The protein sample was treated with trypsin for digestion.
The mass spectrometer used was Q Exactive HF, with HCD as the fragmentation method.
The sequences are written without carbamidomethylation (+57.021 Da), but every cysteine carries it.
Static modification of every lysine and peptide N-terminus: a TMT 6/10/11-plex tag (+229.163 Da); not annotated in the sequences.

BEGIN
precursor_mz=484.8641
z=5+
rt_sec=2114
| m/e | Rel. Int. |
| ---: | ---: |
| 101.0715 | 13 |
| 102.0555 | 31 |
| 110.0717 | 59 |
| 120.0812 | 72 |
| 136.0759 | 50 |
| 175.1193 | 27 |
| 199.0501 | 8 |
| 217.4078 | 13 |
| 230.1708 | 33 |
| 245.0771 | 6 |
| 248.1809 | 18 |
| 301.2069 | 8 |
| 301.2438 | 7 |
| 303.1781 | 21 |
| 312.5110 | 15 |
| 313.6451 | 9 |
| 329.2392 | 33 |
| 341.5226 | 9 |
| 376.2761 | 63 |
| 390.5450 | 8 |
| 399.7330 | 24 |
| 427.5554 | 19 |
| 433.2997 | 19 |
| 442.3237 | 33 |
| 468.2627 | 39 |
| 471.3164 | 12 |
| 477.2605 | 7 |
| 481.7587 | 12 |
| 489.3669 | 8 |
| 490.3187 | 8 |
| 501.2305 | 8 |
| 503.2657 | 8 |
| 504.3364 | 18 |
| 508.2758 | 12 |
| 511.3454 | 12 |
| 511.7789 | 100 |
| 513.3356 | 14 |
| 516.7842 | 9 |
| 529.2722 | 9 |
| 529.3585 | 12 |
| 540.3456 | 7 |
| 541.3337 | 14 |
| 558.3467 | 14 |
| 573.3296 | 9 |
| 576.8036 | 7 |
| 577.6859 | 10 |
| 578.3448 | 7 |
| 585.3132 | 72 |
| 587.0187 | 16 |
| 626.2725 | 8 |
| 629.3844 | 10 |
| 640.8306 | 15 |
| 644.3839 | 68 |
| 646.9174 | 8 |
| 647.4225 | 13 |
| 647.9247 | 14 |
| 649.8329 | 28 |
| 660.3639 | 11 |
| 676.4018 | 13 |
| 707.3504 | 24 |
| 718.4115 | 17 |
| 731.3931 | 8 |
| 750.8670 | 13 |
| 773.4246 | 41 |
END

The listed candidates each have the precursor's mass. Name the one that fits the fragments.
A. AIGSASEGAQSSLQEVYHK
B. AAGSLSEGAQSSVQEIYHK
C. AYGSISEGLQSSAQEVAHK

The answer is AIGSASEGAQSSLQEVYHK, option A. How many b and y ions match? 10 for A, 7 for B and 3 for C.

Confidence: confident
Interpreted peaks:
y1+: 376.2761
y2+: 513.3356
y3+: 676.4018
y6++: 516.7842
y7++: 573.3296
y9++: 660.3639
b1+: 301.2069
b3+: 471.3164
b4+: 558.3467
b5+: 629.3844
y6-NH3++: 508.2758
immonium Q: 101.0715
immonium E: 102.0555
immonium H: 110.0717
immonium Y: 136.0759
cleaved tag: 230.1708